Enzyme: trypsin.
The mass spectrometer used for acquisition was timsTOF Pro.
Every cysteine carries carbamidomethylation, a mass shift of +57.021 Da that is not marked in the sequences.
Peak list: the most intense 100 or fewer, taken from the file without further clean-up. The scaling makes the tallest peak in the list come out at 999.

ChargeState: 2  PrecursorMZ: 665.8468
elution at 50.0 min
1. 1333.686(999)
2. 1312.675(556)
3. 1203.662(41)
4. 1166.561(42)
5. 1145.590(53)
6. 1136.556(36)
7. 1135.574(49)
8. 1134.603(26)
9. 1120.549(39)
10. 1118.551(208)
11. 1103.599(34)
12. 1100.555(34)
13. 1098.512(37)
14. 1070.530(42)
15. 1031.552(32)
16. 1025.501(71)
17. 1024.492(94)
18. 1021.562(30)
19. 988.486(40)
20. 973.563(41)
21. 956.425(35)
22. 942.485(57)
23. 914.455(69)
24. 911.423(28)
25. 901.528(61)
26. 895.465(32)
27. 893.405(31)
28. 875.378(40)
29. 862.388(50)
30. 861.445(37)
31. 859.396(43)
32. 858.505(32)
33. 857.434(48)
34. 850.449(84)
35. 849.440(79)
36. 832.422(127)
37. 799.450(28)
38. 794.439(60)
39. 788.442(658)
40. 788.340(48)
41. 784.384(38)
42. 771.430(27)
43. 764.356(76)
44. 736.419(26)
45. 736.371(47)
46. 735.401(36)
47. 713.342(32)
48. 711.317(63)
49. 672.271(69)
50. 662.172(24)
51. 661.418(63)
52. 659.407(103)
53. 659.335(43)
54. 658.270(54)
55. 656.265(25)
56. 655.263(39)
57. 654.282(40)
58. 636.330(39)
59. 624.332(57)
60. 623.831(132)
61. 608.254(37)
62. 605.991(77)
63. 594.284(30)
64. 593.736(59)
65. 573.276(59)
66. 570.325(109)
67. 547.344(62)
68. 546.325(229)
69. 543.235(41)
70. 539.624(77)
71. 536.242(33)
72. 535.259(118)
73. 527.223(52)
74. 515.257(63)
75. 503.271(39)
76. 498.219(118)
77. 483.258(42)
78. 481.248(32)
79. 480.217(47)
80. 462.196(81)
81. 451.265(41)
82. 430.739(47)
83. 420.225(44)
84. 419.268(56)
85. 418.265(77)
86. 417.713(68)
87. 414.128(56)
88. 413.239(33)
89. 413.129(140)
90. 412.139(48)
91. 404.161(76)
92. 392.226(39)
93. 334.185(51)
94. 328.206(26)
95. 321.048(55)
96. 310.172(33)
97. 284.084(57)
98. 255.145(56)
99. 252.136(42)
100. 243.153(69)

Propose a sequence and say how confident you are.
QGDEIEIQASLK
Confidence in the match: 99%

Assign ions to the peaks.
b3-17 at 284.084, b4-18 at 412.139, b4-17 at 413.129, b4-17 M+1 at 414.128, y4 at 418.265, y8^2 at 451.265, b5 at 543.235, y5 at 546.325, b6-18 at 654.282, b6-17 at 655.263, b6-17 M+1 at 656.265, y6 at 659.407, b6 at 672.271, y7-17 at 771.430, y7 at 788.442, y8 at 901.528, y10 at 1145.590, b11-18 at 1166.561

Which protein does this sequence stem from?
Histidine kinase-, DNA gyrase B-, and HSP90-like ATPase (Fjoh_3010, A5FFI5), residues 612 to 623.